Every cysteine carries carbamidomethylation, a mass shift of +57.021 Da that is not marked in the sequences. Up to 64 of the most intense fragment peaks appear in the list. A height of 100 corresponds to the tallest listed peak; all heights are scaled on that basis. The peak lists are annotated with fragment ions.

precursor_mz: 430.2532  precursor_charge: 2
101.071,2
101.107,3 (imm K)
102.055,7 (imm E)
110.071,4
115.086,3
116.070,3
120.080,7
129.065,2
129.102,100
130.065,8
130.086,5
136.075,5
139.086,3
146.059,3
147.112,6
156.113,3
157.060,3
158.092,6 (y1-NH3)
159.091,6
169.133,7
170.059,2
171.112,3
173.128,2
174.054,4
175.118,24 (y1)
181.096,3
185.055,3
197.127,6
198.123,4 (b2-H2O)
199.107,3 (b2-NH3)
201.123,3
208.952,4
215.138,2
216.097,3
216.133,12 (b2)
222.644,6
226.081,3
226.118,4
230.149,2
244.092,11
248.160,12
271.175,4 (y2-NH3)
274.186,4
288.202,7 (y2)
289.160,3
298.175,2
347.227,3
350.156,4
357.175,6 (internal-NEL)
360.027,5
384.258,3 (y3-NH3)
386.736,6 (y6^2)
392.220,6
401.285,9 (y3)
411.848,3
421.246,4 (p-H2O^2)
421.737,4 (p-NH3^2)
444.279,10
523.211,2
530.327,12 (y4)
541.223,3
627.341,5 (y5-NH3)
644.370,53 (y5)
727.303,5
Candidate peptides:
1) SKNELLR	99%
Modifications: none
Elemental formula: C36H66N12O12
Monoisotopic mass: 858.4923 Da
Precursor error: -0.5 ppm
Explained intensity: 37%
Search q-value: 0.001
Precursor neutral mass: 858.492 Da
Residues whose order the peaks leave open: none

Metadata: The biological material was derived from Brugia malayi. Sample conditions: material: whole worms; time: adult male; treatment: PNGase F deglycosylation in 18O water; extract: total tryptic peptides (no enrichment). Enzyme: trypsin. Instrument for these spectra: Q Exactive.